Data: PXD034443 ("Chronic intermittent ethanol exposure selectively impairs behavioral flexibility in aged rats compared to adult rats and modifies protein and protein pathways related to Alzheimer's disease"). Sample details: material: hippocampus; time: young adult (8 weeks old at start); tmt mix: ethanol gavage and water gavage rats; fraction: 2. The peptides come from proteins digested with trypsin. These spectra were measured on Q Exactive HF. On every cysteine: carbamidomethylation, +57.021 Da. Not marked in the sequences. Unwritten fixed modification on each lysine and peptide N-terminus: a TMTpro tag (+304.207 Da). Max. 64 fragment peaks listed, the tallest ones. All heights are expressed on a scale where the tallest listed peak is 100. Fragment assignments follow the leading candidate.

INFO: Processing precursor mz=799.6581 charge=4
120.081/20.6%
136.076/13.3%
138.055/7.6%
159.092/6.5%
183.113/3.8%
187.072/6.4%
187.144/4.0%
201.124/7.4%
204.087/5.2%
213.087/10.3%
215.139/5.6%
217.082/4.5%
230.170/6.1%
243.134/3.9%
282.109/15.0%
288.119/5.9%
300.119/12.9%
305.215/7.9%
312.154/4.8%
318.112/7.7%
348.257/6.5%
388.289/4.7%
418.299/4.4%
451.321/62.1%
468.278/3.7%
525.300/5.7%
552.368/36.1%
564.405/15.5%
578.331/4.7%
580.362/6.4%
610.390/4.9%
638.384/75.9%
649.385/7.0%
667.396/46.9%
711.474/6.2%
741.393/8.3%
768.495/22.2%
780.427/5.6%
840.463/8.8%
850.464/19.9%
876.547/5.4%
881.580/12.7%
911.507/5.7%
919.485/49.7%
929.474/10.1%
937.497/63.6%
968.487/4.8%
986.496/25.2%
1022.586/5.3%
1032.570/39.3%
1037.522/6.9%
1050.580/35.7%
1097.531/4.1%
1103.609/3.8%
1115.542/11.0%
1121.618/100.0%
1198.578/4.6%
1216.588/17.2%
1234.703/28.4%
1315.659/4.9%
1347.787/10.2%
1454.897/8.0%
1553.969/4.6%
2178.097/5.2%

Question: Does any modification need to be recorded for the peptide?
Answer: No, none to report.

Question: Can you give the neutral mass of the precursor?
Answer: Subtract 1.00728 from the m/z and multiply the result by 4: 3194.603 Da.

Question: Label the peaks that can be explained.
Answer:
451.321	y1 +K
552.368	y2 +T
667.396	y3 +D
929.474	y5 +MM
986.496	y6 +G
1115.542	y7 +E
1216.588	y8 +T
1315.659	y9 +V
468.278	b1 +Y
525.300	b2 +G
638.384	b3 +L
850.464	b5 +PD
937.497	b6 +S
1050.580	b7 +L
1121.618	b8 +A
1234.703	b9 +I
1347.787	b10 +L
649.385	y3-18
780.427	y4-18
968.487	y6-18
1097.531	y7-18
1198.578	y8-18
919.485	b6-18
1032.570	b7-18
1103.609	b8-18
610.390	a3
1022.586	a7
183.113	SL-18 internal
187.072	GE internal
201.124	SL internal
213.087	PD internal
217.082	SE internal
282.109	PDS-18 internal
288.119	TEG internal
300.119	PDS internal
318.112	EMG internal
136.076	imm(Y)
305.215	intact tag

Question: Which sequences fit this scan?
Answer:
* YGLPDSLAILSEMGEVTEGMMDTK, 0.99